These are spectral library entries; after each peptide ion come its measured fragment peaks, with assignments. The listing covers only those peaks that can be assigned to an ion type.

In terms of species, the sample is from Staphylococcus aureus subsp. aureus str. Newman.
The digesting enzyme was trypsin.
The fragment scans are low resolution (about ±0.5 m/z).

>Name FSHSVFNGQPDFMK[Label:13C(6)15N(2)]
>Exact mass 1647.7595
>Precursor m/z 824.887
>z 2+
433.31 : 12 y3
459.29 : 10 b4
540.39 : 19 b5-H2O
558.30 : 15 b5
627.46 : 13 y5-H2O
645.37 : 59 y5
687.51 : 32 b6-H2O
707.81 : 100 y12++
815.96 : 35 parent-H2O++
944.42 : 45 y8
986.47 : 12 b9-H2O
1004.55 : 55 b9
1091.59 : 79 y9
1190.68 : 28 y10
1216.73 : 8 b11
1259.75 : 8 y11-H2O
1277.77 : 42 y11
1494.74 : 11 b13
END
How sure: almost certain

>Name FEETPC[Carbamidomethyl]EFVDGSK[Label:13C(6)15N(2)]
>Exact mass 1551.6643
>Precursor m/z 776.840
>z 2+
249.08 : 6 a2
277.14 : 11 b2
406.30 : 5 b3
414.22 : 8 y4
489.34 : 6 b4-H2O
507.21 : 12 b4
523.82 : 7 y9++
574.31 : 4 y10++
764.61 : 13 b6
767.72 : 45 parent-H2O++
875.55 : 5 b7-H2O
1028.53 : 11 y9-H2O
1029.68 : 8 y9-H2O isotope
1046.63 : 100 y9
1139.42 : 6 b9
1147.62 : 20 y10
1258.63 : 4 y11-H2O
1276.66 : 15 y11
1311.75 : 8 b11
END
How sure: almost certain

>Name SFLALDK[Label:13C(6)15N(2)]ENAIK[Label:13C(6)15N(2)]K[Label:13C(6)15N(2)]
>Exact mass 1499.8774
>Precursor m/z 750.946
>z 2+
235.13 : 10 b2
291.21 : 20 y2
330.21 : 11 b3-H2O
348.24 : 27 b3
401.23 : 12 b4-H2O
532.43 : 12 b5
577.41 : 37 y10++
589.39 : 17 y5
633.83 : 70 y11++
647.26 : 14 b6
673.98 : 18 b12++
718.53 : 32 y6
741.73 : 100 parent-H2O++
854.55 : 83 y7
855.70 : 7 y7 isotope
912.63 : 15 b8
913.53 : 8 b8 isotope
969.61 : 96 y8
970.67 : 14 y8 isotope
1026.63 : 9 b9
1082.71 : 66 y9
1083.77 : 12 y9 isotope
1097.62 : 33 b10
1098.66 : 15 b10 isotope
1135.82 : 7 y10-H2O
1153.75 : 47 y10
1154.75 : 9 y10 isotope
1193.65 : 18 b11-NH3
1210.74 : 86 b11
1211.69 : 32 b11 isotope
1266.80 : 13 y11
1346.78 : 26 b12
1347.98 : 10 b12 isotope
END
How sure: almost certain

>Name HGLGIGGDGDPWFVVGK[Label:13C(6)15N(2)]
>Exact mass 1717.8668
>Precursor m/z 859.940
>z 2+
290.28 : 12 b3-H2O
311.24 : 8 y3
410.40 : 6 y4
450.36 : 7 a5
478.29 : 22 b5 or y8++
557.50 : 8 y5
655.45 : 25 b13++
704.86 : 28 b14++
707.51 : 32 b8
708.66 : 8 b8 isotope
791.49 : 10 y16++
840.54 : 100 y7
841.68 : 25 y7 isotope
851.04 : 18 parent-H2O++
879.47 : 99 b10
880.53 : 12 b10 isotope
1012.66 : 36 y9
1013.75 : 7 y9 isotope
1127.69 : 7 y10
1162.52 : 18 b12
1163.59 : 7 b12 isotope
1184.75 : 12 y11
1241.69 : 51 y12
1242.75 : 10 y12 isotope
1309.69 : 17 b13
1310.71 : 5 b13 isotope
1408.81 : 28 b14
1409.81 : 5 b14 isotope
1411.82 : 24 y14
1507.80 : 27 b15
1508.82 : 8 b15 isotope
1524.91 : 18 y15
1581.92 : 8 y16
1582.82 : 6 y16 isotope
END
How sure: almost certain

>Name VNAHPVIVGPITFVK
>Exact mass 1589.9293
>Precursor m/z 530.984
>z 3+
196.29 : 5 b2-H2O
381.23 : 60 y7++
415.75 : 46 b8++
430.82 : 60 y8++
444.29 : 42 b9++
494.41 : 25 y4
519.48 : 22 b5
607.47 : 16 y5
618.48 : 30 b6
689.49 : 27 y13++
704.51 : 89 y6
731.51 : 87 b7
746.67 : 27 y14++
761.55 : 100 y7
830.61 : 38 b8
860.73 : 29 y8
887.63 : 24 b9
973.67 : 3 y9
END
How sure: almost certain

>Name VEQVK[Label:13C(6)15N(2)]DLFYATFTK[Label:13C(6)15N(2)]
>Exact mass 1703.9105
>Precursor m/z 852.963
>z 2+
357.17 : 27 b3
504.40 : 16 y4
707.45 : 22 b6
730.14 : 100 y12-H2O++
738.53 : 71 y6
739.47 : 23 y6 isotope
844.06 : 28 parent-H2O++
885.61 : 37 y7
967.68 : 13 b8
998.59 : 28 y8
999.61 : 10 y8 isotope
1113.72 : 93 y9
1114.78 : 20 y9 isotope
1201.81 : 15 b10
1249.77 : 82 y10
1250.77 : 18 y10 isotope
1348.89 : 29 y11
END
How sure: almost certain